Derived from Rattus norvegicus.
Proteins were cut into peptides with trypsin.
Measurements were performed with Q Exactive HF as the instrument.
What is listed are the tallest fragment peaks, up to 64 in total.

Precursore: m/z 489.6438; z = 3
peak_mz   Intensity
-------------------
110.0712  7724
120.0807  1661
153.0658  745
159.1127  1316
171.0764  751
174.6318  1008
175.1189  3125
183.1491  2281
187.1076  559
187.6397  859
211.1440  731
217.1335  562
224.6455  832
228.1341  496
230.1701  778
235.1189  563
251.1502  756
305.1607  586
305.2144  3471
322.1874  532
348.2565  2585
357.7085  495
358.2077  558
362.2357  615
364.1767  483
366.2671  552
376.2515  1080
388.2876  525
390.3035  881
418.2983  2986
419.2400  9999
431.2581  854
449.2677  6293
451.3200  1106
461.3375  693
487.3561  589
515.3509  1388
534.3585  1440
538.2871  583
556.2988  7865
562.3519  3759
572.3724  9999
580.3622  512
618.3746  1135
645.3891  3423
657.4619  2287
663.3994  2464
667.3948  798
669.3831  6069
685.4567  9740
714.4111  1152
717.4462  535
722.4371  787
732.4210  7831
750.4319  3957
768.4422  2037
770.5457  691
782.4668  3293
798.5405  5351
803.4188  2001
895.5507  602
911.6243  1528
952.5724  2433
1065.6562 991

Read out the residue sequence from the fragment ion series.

Precursor (3+) at m/z 489.6438: neutral mass 1465.910 Da.

y ions: C-terminus first, starting mass water plus a proton (19.018):
y1 175.1189: +156.1011 = R
y2 322.1874: +147.0685 = F
y3 419.2400: +97.0526 = P
y4 556.2988: +137.0588 = H
y5 669.3831: +113.0843 = L/I
y6 782.4668: +113.0837 = L/I
y7 895.5507: +113.0839 = L/I
y8 952.5724: +57.0217 = G
y9 1065.6562: +113.0838 = L/I
Step from the final y ion to the whole peptide (MH+): 401.26 = P with the terminal +304.21

In the b series, reading runs from the N-terminus and begins at a proton (1.007):
b2 515.3509: +514.3436 = a gap that could be L/I + P, after taking off the terminal +304.21
b3 572.3724: +57.0215 = G
b4 685.4567: +113.0843 = L/I
b5 798.5405: +113.0838 = L/I
b6 911.6243: +113.0838 = L/I

Answer: the peptide is [+304.2071]-PLGLLLHPFR, with calculated mass 1465.909 Da. The steps do not tell L from I, so the letters chosen there are not shown by the ladders.

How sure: 0.99
Marked peaks:
ion	m/z
y3	419.2400
b3	572.3724
b4	685.4567
y4	556.2988
imm. H	110.0712
y5	669.3831
b5	798.5405
intact tag	305.2144
y6	782.4668
y1	175.1189
y8	952.5724
a4	657.4619
imm. F	120.0807
b6	911.6243
b2	515.3509
y9	1065.6562
int. LH	251.1502
a5	770.5457
y7	895.5507
a2	487.3561
y2-17	305.1607
y4-18	538.2871
int. HP	235.1189
y2	322.1874